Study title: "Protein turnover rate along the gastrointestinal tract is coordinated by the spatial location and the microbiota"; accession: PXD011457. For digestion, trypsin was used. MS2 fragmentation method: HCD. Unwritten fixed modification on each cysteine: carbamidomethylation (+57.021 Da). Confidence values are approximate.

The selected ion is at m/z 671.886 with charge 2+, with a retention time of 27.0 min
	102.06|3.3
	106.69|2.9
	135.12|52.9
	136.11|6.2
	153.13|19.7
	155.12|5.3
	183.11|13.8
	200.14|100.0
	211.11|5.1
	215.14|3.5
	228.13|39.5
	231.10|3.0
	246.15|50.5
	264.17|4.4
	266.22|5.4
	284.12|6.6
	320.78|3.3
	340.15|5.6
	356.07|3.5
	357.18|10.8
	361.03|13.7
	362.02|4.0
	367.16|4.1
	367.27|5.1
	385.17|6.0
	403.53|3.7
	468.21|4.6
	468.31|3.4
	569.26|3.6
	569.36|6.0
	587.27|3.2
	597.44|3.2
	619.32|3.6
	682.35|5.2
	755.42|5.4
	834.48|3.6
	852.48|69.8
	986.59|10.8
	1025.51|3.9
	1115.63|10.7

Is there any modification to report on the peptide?
Yes; a heavy SILAC label on K4 and a heavy SILAC label on K12.

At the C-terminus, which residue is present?
Residue: lysine (K).

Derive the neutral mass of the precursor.
1341.757 Da, i.e. (m/z − 1.00728) × 2.

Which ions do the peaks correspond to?
y1 at 153.13 | y2 at 266.22 | y3 at 367.27 | y4 at 468.31 | y5 at 569.36 | y7 at 755.42 | y8 at 852.48 | y9 at 986.59 | y10 at 1115.63 | b2 at 228.13 | b3 at 357.18 | y1-H2O at 135.12 | y1-NH3 at 136.11 | y8-H2O at 834.48 | b2-NH3 at 211.11 | b3-NH3 at 340.15 | a2 at 200.14 | int(TL) at 215.14 | int(ET) at 231.10 | int(PGE) at 284.12 | int(PGET) at 385.17 | int(PGETTT) at 587.27 | immonium E at 102.06

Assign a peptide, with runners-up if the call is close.
NIEK[+6.0201]PGETTTLK[+6.0201]
Assignment confidence: almost certain